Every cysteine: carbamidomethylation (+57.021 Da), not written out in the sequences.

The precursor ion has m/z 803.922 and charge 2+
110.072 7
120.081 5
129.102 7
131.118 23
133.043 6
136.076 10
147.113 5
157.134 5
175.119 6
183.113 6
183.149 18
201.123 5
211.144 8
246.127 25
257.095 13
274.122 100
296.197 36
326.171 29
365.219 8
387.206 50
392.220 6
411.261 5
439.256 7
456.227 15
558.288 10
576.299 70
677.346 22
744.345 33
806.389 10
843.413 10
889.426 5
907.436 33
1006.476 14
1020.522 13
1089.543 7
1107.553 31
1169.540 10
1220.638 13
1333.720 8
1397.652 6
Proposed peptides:
* ICLLSITETPSGTSK (prob. 99%)
Chemical formula: C68H119N17O25S
Calculated monoisotopic mass: 1605.8284 Da
Share of listed intensity explained: 61%
Bond coverage: 9 of 14
Precursor neutral mass: 1605.829 Da
Order not shown by the fragments: I1-C2, P10-S14
Peak identities: y1 147.113; y6 576.299; y7 677.346; y8 806.389; y9 907.436; y10 1020.522; y11 1107.553; y12 1220.638; y13 1333.720; b2 274.122; b3 387.206; y1-H2O 129.102; y6-H2O 558.288; y9-H2O 889.426; y11-H2O 1089.543; a2 246.127; int LS-H2O 183.113; int LS 201.123; immonium C(cam) 133.043

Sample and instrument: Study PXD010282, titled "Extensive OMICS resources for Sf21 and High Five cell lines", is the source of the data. The study covers Spodoptera frugiperda and Trichoplusia ni. Experimental condition: strain: Sf21; material: cells; extract: tryptic peptides, high pH reversed-phase prefractionated; method: MaxQuant Andromeda peak list, HCD FTMS. The protein sample was treated with trypsin for digestion. The software merged each recognised isotope cluster into one peak at charge 1.